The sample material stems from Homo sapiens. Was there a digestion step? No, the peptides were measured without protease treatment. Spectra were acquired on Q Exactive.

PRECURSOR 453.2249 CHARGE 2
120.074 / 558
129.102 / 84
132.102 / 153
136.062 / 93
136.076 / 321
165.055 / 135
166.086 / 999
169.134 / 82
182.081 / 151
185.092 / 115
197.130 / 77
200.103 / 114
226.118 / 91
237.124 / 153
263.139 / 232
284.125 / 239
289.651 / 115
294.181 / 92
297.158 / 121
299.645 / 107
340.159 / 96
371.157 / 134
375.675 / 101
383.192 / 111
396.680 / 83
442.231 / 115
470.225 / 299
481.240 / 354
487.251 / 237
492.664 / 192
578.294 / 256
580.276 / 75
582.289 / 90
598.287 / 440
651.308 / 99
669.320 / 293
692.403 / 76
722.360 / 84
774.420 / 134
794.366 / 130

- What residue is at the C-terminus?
  F, that is, phenylalanine.

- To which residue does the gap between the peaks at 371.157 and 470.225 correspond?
  Measured gap 99.068 versus residue mass 99.068: a match to valine (V).

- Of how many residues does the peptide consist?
  Its length is 9 residues.

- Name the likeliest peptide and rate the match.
  SPADVQAAF
Assignment confidence: firm

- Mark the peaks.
  166.086 [y1]; 185.092 [b2]; 237.124 [y2]; 284.125 [internal PAD]; 371.157 [b4]; 383.192 [internal PADV]; 442.231 [a5]; 470.225 [b5]; 580.276 [b6-18]; 582.289 [internal PADVQA]; 598.287 [b6]; 651.308 [b7-18]; 669.320 [b7]

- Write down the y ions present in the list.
  y1 and y2.

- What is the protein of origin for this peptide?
  Phosphofurin acidic cluster sorting protein 2 (PACS2, Q86VP3), residues 520 to 528.

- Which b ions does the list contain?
  b2, b4, b5, b6 and b7.